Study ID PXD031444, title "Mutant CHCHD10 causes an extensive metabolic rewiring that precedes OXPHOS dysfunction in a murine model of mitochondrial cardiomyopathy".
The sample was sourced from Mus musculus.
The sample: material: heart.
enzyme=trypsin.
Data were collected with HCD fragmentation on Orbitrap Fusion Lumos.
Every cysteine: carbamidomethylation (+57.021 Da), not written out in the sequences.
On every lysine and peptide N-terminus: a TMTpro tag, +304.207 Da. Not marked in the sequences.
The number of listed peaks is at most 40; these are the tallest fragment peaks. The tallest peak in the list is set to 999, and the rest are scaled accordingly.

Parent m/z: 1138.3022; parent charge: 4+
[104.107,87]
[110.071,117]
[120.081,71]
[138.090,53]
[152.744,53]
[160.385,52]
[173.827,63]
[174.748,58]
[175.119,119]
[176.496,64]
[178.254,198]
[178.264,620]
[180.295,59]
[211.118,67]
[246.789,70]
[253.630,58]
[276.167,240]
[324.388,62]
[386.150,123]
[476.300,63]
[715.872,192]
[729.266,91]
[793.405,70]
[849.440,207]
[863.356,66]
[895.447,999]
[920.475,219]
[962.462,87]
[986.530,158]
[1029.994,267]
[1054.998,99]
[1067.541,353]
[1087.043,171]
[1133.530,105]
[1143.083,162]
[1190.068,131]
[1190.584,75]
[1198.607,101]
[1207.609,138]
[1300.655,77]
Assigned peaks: immonium H = 110.071, immonium F = 120.081, y1 = 175.119, y2 = 276.167, int(PQC) = 386.150, y13^2 = 715.872, b6 = 849.440, y16^2 = 895.447, b7 = 920.475, y9 = 986.530, y19^2 = 1029.994, b8 = 1067.541, b17^2 = 1133.530, y21^2 = 1143.083, b18^2 = 1190.068, y22-H2O^2 = 1198.607, y22^2 = 1207.609, y23^2 = 1300.655
Best hit: SNTGGQAFPQCVFDHWQ[+0.9840]ILPGDPFDNSSRPSQVVAETR (0.75); or SNTGGQAFPQ[+0.9840]CVFDHWQILPGDPFDNSSRPSQVVAETR (0.05); or something else (0.20)
Protein match: Elongation factor 2 (Eef2, P58252) | Residues: 802-839 | Taxon: Mus musculus | Neutral mass: 4549.180 Da